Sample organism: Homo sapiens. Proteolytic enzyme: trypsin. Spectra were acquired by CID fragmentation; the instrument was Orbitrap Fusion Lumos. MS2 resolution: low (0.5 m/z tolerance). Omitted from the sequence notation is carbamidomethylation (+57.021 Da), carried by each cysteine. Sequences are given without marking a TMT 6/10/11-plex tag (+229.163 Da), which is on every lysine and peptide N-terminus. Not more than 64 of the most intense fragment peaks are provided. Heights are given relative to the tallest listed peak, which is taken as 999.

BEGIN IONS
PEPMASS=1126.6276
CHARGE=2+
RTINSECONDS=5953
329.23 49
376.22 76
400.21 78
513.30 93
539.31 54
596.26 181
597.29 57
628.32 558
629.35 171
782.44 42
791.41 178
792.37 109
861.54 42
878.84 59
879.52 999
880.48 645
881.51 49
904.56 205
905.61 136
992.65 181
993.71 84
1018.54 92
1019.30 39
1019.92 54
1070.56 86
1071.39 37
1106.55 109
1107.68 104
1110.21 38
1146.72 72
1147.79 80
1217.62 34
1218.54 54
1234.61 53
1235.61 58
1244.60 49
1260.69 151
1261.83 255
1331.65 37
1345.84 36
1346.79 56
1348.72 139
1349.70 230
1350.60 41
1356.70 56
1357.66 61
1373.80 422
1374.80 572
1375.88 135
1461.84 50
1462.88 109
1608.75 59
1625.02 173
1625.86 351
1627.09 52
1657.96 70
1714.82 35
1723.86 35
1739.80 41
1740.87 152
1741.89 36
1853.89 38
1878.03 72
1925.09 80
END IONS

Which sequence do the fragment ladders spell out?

Precursor neutral mass is 2251.241 Da (m/z 1126.6276, charge state 2+).

Series: y; read from: C-terminus; start: water plus a proton (19.018):
y1 376.22: +357.20 = K(+229.16)
y2 539.31: +163.09 = Y
y3 596.26: +56.95 = G
y4 782.44: +186.18 = W
y5 879.52: +97.08 = P
y6 992.65: +113.13 = L/I
y7 1106.55: +113.90 = N
y8 1234.61: +128.06 = Q
y9 1348.72: +114.11 = N
y10 1461.84: +113.12 = L/I
y11 1625.02: +163.18 = Y
y12 1739.80: +114.78 = D
From the last y ion to the whole peptide (MH+): 512.45 = a gap that may be P + W, after taking off the terminal +229.16 (this step gives no order)

b series, read from the N-terminus, starting from a proton (1.007):
b1 329.23: +328.22 = V with the terminal +229.16
b2 400.21: +70.98 = A
b3 513.30: +113.09 = L/I
b4 628.32: +115.02 = D
b5 791.41: +163.09 = Y
b6 904.56: +113.15 = L/I
b7 1018.54: +113.98 = N
b8 1146.72: +128.18 = Q
b9 1260.69: +113.97 = N
b10 1373.80: +113.11 = L/I

It matches VAIDYINQNLPWGYK, which is 2251.241 Da by calculation. The steps do not tell L from I, so the letters chosen there are not shown by the ladders.

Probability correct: 0.99
Peak identities:
329.23,b1
376.22,y1
400.21,b2
513.30,b3
539.31,y2
596.26,y3
597.29,y3 isotope
628.32,b4
629.35,b4 isotope
782.44,y4
791.41,b5
792.37,b5 isotope
879.52,y5
880.48,y5 isotope
904.56,b6
905.61,b6 isotope
992.65,y6
993.71,y6 isotope
1018.54,b7
1106.55,y7
1146.72,b8
1217.62,y8-NH3
1234.61,y8
1260.69,b9
1331.65,y9-NH3
1345.84,a10
1348.72,y9
1356.70,b10-NH3
1373.80,b10
1461.84,y10
1625.02,y11
1739.80,y12